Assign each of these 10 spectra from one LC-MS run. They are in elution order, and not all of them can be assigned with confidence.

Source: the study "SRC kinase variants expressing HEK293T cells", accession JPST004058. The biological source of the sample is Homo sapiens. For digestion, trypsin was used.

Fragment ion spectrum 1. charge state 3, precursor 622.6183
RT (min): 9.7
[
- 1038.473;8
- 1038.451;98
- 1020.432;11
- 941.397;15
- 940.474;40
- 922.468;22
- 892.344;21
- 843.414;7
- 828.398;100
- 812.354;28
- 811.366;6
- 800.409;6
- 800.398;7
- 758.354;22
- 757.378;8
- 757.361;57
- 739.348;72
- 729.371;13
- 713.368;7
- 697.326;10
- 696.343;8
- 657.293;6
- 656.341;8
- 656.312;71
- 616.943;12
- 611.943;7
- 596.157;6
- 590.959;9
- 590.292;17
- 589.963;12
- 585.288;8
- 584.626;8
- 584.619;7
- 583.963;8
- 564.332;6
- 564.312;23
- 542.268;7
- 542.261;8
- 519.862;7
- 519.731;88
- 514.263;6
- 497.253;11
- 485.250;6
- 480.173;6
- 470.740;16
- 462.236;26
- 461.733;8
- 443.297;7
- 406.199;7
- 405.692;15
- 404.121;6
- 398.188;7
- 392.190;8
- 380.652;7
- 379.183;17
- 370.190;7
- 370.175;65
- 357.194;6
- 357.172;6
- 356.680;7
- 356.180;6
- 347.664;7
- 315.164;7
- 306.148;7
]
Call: RVNN[Deamidated]GNTAPEDSS[Phospho]PAKK
Certainty: 55%
Other contenders: RVN[Deamidated]NGNTAPEDSS[Phospho]PAKK, probability 10%
What each peak is for the first candidate: 370.18 = b7-18^2; 379.18 = b7^2; 405.69 = b8-18^2; 443.30 = y4; 470.74 = y9-98^2; 485.25 = b4; 519.73 = y9^2; 542.27 = b5; 589.96 = precursor-98^3; 590.29 = precursor-98^3+i; 596.16 = int PEDSS[Phospho]; 616.94 = precursor-17^3; 656.31 = b6; 697.33 = y6; 739.35 = b7-18; 757.36 = b7; 800.40 = a8; 811.37 = b8-17; 812.35 = y7; 828.40 = b8; 843.41 = y8-98; 940.47 = y9-98; 941.40 = y8; 1020.43 = y9-18; 1038.45 = y9

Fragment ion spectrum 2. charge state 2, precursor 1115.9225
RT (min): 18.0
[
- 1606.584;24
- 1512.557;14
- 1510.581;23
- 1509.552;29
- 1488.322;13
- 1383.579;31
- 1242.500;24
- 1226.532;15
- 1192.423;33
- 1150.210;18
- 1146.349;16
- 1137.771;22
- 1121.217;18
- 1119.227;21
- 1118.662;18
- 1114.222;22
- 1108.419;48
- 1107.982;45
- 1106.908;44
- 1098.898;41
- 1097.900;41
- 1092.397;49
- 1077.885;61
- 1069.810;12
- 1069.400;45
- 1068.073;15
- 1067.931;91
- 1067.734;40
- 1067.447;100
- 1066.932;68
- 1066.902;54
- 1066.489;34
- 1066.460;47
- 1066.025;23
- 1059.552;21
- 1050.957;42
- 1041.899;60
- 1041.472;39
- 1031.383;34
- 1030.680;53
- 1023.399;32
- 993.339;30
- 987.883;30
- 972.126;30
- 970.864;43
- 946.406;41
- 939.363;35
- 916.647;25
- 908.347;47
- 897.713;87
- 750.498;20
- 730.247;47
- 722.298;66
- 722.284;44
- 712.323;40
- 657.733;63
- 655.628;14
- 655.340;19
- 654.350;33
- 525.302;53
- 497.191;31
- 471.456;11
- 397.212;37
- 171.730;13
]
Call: LGPEKEEEES[Phospho]DGEPEDSSTS
Certainty: 80%
What each peak is: 397.21 = b4; 525.30 = b5; 654.35 = b6; 722.28 = y7; 908.35 = y9; 1041.47 = b9; 1066.93 = precursor-98^2; 1092.40 = y11-98; 1106.91 = precursor-18^2; 1509.55 = b13; 1606.58 = b14

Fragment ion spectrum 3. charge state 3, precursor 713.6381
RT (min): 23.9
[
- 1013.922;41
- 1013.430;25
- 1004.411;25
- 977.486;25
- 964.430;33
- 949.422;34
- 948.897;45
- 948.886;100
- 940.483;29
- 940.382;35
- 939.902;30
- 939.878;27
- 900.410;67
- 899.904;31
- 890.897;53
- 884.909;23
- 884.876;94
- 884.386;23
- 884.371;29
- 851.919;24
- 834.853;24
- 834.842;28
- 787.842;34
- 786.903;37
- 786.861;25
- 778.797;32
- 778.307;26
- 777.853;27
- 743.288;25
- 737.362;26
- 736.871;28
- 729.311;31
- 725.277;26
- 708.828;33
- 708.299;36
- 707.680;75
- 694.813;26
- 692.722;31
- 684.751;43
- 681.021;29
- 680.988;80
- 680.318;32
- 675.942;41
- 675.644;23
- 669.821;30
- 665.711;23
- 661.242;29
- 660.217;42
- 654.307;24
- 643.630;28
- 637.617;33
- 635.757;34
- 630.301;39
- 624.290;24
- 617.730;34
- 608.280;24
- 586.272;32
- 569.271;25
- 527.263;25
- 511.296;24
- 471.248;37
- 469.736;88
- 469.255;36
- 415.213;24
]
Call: IEEVLSPEGS[Phospho]PSKS[Phospho]PS[Phospho]KK
Certainty: 20%
Other contenders: IEEVLSPEGSPS[Phospho]KS[Phospho]PS[Phospho]KK, probability 10%; IEEVLS[Phospho]PEGSPSKS[Phospho]PS[Phospho]KK, probability 10%; IEEVLS[Phospho]PEGS[Phospho]PSKS[Phospho]PSKK, probability 10%
The doubt is over which residue is modified.
What each peak is for the first candidate: 471.25 = b4; 608.28 = y5-98; 680.99 = precursor-98^3; 708.83 = b13-17^2; 729.31 = y13-98^2; 778.31 = y13^2; 834.84 = y14^2; 884.37 = y15^2; 899.90 = y16-98^2; 939.88 = y16-18^2; 940.38 = y16-17^2; 948.90 = y16^2; 964.43 = y17-98^2; 1004.41 = y17-18^2; 1013.43 = y17^2

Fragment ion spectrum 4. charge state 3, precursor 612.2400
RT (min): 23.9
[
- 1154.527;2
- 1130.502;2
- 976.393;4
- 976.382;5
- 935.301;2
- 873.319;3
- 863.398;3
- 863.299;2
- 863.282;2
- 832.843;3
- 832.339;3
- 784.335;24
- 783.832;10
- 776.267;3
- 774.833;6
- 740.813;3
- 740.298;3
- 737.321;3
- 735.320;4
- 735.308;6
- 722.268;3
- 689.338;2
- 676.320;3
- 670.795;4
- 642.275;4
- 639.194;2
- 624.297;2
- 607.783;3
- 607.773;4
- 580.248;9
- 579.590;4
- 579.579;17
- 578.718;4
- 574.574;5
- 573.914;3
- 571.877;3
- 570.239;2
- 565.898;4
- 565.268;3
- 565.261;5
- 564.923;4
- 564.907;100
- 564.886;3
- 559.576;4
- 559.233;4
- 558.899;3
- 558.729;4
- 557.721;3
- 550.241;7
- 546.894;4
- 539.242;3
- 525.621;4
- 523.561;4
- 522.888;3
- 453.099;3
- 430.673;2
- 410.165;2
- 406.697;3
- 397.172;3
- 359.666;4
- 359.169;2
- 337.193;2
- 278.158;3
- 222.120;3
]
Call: TS[Phospho]PEGGIHLSC[Carbamidomethyl]HYC[Carbamidomethyl]H
Certainty: 90%
Other contenders: T[Phospho]SPEGGIHLSC[Carbamidomethyl]HYC[Carbamidomethyl]H, probability 10%
The doubt is over which residue is modified.
What each peak is for the first candidate: 397.17 = b4-98; 579.58 = precursor-98^3; 624.30 = b7-98; 642.28 = y10^2; 670.80 = y11^2; 722.27 = b7; 735.31 = y12^2; 774.83 = y13-18^2; 776.27 = y5; 783.83 = y13^2; 863.30 = y6; 976.38 = y7

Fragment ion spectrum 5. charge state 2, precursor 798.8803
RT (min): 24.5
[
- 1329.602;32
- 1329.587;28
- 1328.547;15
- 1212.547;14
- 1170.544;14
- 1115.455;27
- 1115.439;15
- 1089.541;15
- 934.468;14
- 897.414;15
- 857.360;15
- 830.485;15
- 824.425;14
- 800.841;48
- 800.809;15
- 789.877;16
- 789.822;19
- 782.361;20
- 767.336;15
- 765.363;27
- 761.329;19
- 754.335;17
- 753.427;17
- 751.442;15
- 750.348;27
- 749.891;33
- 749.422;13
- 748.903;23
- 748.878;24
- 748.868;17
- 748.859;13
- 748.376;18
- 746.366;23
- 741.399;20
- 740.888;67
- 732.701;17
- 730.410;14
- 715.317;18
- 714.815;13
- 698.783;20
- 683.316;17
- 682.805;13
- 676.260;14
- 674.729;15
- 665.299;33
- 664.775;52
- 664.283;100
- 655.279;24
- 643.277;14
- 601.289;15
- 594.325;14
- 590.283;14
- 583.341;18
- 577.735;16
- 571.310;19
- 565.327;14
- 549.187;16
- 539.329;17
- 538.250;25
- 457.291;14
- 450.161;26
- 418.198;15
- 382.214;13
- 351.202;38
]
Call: PAVTLTST[Phospho]PTQGESK
Certainty: 35%
Other contenders: PAVTLTS[Phospho]TPTQGESK, probability 10%
The doubt is over which residue is modified.
What each peak is for the first candidate: 351.20 = b4-18; 565.33 = b6-18; 583.34 = b6; 665.30 = y12^2; 746.37 = y7; 749.89 = precursor-98^2; 750.35 = y14^2; 789.88 = precursor-18^2; 1115.46 = y10; 1329.59 = y12

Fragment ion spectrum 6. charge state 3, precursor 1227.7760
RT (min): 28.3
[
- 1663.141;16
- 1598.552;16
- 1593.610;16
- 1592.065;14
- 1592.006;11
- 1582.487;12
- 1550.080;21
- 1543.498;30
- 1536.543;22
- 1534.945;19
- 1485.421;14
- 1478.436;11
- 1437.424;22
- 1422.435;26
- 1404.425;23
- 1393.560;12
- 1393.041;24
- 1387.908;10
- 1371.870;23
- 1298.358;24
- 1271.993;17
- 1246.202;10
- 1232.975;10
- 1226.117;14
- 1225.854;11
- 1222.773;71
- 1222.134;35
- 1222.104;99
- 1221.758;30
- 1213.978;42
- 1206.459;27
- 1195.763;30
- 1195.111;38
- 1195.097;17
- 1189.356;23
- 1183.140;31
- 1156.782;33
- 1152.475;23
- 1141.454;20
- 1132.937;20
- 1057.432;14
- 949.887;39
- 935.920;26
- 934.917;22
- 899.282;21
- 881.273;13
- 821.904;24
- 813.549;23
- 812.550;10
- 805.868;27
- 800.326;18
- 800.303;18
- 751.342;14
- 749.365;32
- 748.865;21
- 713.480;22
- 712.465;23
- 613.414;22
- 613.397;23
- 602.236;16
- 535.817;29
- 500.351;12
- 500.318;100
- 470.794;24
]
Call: EVEEDS[Phospho]EDEEMS[Phospho]EDEEDDS[Phospho]SGEEVVIPQKK
Certainty: 35%
Other contenders: EVEEDS[Phospho]EDEEMS[Phospho]EDEEDDSS[Phospho]GEEVVIPQKK, probability 35%; EVEEDS[Phospho]EDEEMSEDEEDDS[Phospho]S[Phospho]GEEVVIPQKK, probability 5%
The doubt is over which residue is modified.
What each peak is for the first candidate: 470.79 = y8^2; 500.32 = y4; 602.24 = b5; 613.40 = y5; 712.47 = y6; 800.30 = b7-98; 805.87 = y14^2; 934.92 = y16^2; 1195.11 = precursor-98^3; 1221.76 = precursor-18^3; 1222.10 = precursor-17^3

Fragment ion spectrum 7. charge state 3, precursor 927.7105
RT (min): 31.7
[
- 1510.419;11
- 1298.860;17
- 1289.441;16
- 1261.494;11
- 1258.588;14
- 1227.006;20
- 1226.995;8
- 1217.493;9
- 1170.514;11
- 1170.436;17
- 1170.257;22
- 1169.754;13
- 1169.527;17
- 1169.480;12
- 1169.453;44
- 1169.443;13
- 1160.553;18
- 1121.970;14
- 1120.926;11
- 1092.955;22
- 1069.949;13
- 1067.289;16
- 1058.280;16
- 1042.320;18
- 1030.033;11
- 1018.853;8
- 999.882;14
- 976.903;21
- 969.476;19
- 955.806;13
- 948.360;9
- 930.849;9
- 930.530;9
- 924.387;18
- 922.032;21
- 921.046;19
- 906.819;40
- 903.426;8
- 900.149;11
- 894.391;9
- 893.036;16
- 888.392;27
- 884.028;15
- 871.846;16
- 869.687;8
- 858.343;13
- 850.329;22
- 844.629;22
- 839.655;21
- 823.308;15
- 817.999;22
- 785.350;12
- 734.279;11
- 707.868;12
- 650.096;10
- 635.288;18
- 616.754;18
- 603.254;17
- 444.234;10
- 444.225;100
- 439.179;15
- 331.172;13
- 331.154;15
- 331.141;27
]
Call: MQAIPEDAIPEES[Phospho]GDEDEDDPDKR
Certainty: 60%
What each peak is: 331.14 = b3; 444.23 = b4; 785.35 = b7; 884.03 = y23^3; 906.82 = y15^2; 922.03 = precursor-17^3; 969.48 = b9; 1120.93 = y19^2; 1169.44 = y20^2; 1217.49 = y21-17^2; 1261.49 = y22^2

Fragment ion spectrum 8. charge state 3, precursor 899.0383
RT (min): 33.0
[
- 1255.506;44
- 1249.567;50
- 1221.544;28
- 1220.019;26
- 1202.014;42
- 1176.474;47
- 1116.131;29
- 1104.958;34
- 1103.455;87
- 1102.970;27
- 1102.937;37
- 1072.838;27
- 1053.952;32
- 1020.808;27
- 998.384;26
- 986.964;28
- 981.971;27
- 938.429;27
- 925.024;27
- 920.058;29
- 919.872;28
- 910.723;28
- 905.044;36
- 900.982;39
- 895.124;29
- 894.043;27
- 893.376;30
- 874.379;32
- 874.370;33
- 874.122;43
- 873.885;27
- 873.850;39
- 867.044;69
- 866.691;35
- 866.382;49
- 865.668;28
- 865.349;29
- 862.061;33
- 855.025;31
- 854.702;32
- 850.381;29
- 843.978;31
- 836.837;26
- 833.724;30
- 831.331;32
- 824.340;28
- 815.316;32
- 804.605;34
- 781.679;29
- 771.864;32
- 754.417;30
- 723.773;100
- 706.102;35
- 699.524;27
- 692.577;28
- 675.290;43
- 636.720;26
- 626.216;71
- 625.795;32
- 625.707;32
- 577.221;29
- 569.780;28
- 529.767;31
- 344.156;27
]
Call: NAASFPLRS[Phospho]PQPVC[Carbamidomethyl]S[Phospho]PAGS[Phospho]EGTPK
Certainty: 35%
Other contenders: NAASFPLRS[Phospho]PQPVC[Carbamidomethyl]S[Phospho]PAGSEGT[Phospho]PK, probability 35%; NAASFPLRS[Phospho]PQPVC[Carbamidomethyl]SPAGS[Phospho]EGT[Phospho]PK, probability 10%
The doubt is over which residue is modified.
What each peak is for the first candidate: 344.16 = b4; 625.71 = y11^2; 723.77 = y13^2; 866.38 = precursor-98^3; 893.38 = precursor-17^3; 1053.95 = y19-98^2; 1102.94 = y19^2; 1176.47 = y20^2; 1249.57 = b11; 1255.51 = y22^2

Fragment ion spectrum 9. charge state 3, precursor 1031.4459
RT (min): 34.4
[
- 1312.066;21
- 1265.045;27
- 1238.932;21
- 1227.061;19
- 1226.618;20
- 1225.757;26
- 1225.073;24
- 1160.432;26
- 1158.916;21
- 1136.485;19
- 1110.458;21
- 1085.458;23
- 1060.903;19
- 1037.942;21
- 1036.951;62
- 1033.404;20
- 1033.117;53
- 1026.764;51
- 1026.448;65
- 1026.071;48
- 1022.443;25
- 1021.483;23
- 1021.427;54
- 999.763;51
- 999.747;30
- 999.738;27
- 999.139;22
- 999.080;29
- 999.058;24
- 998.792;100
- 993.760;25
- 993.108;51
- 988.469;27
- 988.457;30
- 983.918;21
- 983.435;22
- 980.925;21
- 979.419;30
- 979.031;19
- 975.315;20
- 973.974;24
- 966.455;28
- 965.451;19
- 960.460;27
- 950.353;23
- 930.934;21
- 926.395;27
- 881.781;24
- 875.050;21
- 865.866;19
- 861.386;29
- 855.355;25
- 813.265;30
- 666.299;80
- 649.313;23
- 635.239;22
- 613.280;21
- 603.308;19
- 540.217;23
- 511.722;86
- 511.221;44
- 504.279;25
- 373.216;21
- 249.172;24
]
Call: none found

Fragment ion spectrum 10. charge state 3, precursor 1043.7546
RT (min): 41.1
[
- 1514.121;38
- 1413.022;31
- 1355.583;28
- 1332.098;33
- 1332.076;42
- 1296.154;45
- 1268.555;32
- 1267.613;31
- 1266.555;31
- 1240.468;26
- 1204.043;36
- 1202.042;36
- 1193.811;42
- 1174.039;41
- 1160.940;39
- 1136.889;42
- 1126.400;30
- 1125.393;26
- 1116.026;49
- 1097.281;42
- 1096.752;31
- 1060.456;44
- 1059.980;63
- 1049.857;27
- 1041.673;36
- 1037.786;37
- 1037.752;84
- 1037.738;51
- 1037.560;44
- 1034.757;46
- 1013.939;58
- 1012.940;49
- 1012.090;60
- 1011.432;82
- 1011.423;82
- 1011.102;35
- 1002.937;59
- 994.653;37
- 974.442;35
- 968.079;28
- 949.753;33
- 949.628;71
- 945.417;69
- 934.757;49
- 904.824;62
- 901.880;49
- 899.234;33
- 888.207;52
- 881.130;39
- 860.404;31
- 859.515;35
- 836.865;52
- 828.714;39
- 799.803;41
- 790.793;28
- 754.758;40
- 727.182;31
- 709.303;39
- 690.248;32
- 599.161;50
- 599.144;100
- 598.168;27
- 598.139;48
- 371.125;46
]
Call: DDS[Phospho]AEEGDLLDDDDNEDRGDDQLELIK
Certainty: 60%
What each peak is: 371.13 = b4-98; 598.14 = b5; 727.18 = b6; 899.23 = b8; 945.42 = y16^2; 1002.94 = y17^2; 1011.10 = precursor-98^3; 1011.43 = precursor-98^3+i; 1037.75 = precursor-18^3; 1116.03 = y19^2; 1125.39 = b10; 1126.40 = b10+i; 1202.04 = y21^2; 1266.56 = y22^2